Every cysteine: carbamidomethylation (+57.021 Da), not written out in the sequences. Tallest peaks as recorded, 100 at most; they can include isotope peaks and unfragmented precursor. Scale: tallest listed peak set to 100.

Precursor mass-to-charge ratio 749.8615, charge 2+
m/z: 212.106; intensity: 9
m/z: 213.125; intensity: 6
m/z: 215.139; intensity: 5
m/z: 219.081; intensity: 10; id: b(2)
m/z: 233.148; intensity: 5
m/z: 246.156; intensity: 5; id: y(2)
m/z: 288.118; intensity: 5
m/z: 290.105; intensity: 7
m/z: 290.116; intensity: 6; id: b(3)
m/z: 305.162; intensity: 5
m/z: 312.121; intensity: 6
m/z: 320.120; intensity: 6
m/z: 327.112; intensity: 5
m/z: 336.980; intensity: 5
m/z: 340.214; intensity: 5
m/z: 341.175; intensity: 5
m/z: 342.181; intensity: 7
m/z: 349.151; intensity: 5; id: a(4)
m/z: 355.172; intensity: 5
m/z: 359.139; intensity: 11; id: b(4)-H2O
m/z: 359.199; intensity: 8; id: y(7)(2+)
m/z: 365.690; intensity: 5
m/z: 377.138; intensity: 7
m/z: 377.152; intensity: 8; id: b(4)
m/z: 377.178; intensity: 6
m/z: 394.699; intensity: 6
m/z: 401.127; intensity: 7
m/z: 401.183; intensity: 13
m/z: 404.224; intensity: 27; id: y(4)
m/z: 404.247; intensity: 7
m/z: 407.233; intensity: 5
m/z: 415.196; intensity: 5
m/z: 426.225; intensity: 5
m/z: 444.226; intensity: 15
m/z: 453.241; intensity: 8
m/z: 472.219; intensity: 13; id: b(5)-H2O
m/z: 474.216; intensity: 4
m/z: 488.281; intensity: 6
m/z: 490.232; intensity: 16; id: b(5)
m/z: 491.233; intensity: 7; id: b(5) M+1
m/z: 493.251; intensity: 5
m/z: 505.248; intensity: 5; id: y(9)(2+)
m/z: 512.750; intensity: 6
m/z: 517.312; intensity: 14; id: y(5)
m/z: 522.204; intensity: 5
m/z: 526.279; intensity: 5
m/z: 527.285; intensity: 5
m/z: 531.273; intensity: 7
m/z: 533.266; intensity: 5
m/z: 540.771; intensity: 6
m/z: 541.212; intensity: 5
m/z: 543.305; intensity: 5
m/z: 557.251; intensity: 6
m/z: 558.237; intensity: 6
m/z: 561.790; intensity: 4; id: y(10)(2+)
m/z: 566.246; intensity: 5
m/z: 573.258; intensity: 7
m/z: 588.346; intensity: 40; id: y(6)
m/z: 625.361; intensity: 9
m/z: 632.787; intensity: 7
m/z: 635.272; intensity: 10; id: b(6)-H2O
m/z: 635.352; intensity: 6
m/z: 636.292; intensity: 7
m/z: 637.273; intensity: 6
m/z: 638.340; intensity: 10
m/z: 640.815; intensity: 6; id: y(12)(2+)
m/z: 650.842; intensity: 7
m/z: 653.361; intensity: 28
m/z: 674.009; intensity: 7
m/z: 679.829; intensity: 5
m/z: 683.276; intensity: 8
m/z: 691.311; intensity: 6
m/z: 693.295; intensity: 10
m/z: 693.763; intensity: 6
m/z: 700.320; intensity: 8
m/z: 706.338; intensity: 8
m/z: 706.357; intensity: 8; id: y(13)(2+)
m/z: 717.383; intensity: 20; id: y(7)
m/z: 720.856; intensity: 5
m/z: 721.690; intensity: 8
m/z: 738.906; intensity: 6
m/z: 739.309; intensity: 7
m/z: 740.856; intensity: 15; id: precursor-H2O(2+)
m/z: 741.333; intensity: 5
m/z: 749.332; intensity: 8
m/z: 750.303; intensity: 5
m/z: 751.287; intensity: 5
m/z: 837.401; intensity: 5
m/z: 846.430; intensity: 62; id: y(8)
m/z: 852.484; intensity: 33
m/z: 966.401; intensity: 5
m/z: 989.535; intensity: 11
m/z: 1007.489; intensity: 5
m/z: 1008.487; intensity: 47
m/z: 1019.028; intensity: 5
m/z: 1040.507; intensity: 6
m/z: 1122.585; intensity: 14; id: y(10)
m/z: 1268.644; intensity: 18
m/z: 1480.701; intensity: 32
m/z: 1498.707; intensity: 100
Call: SMASLYEEALSAAR - 0.99
Modified residues: none; Theoretical neutral mass: 1497.7133 Da; Precursor mass error: -3.3 ppm; Matched intensity: 30%; Backbone bonds with an ion: 11 of 13; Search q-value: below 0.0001

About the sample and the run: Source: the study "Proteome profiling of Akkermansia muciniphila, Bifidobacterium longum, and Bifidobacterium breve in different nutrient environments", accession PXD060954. The sample was taken from Akkermansia muciniphila ATCC BAA-835. Conditions of this sample: strain: ATCC BAA-835; treatment: monoculture; medium: BHI base medium; material: cell pellet; time: 24 h. Digestion protease: trypsin. Instrument used: timsTOF Pro.